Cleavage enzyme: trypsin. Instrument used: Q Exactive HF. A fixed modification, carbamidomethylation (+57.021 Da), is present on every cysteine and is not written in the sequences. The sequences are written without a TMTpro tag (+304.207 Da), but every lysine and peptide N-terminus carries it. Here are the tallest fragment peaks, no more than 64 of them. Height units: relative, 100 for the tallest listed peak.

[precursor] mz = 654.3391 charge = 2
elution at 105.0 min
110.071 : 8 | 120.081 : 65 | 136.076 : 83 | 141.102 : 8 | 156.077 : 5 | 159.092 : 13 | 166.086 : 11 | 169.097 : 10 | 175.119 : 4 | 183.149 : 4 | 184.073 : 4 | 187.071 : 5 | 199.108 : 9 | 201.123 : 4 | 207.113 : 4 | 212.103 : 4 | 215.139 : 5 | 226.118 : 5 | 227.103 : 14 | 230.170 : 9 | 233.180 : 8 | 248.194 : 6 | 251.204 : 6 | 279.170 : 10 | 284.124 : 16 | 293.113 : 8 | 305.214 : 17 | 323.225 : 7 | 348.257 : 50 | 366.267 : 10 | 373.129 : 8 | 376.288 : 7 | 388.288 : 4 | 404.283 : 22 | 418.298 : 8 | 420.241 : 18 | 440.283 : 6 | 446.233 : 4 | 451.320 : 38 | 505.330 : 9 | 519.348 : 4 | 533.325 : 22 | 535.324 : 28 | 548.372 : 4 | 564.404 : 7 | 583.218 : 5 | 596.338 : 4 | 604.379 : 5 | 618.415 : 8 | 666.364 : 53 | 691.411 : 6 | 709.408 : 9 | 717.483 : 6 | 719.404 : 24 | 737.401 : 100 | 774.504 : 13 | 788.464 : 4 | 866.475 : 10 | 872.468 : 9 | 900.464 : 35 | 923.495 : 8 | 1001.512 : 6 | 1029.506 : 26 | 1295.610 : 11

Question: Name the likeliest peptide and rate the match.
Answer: VMMAYELF
Estimated confidence: 99%
Other candidates: none close

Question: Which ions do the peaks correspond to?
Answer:
120.081 → immonium F
136.076 → immonium Y
166.086 → y1
279.170 → y2
293.113 → int YE
305.214 → intact tag
376.288 → a1
404.283 → b1
535.324 → b2
666.364 → b3
709.408 → a4
737.401 → b4
872.468 → a5
900.464 → b5
1001.512 → a6
1029.506 → b6

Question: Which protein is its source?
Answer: Dedicator of cyto-kinesis 3 (Dock3, F1M4N6), residues 1071 to 1078; the same sequence is also encoded elsewhere (other genes: 1).

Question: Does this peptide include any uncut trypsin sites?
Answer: The peptide contains none.